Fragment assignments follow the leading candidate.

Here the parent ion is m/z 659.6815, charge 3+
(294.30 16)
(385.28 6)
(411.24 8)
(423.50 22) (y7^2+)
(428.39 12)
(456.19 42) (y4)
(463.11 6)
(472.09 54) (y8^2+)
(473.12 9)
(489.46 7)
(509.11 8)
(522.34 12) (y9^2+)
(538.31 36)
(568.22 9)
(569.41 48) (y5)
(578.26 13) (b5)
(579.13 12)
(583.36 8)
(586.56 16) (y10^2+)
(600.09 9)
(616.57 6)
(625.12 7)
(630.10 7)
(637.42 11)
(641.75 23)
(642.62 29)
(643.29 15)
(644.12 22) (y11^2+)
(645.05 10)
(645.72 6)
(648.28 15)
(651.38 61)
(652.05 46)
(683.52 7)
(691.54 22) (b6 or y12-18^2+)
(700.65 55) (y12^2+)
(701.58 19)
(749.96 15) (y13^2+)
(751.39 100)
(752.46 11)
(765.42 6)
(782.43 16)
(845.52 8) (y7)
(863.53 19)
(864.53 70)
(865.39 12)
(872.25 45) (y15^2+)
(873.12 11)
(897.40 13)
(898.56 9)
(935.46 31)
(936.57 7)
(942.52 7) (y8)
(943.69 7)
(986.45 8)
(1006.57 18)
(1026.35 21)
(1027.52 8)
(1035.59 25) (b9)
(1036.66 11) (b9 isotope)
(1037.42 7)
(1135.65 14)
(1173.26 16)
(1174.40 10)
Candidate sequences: {"YADEVLDKTPEM[Oxidation]LPVLK": "99%"}
Modified residues: oxidation on M12
Molecular formula: C89H145N19O29S
Precursor mass error: +2.5 ppm
Protein match: DhaL domain-containing protein (SAMN02745229_02239, A0A1M5ZGR2)
Residues: 165-181
Measured neutral mass: 1976.023 Da

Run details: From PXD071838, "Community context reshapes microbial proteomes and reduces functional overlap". The protease here was trypsin. Fragmentation was done with CID. MS2 resolution: low (0.5 m/z tolerance).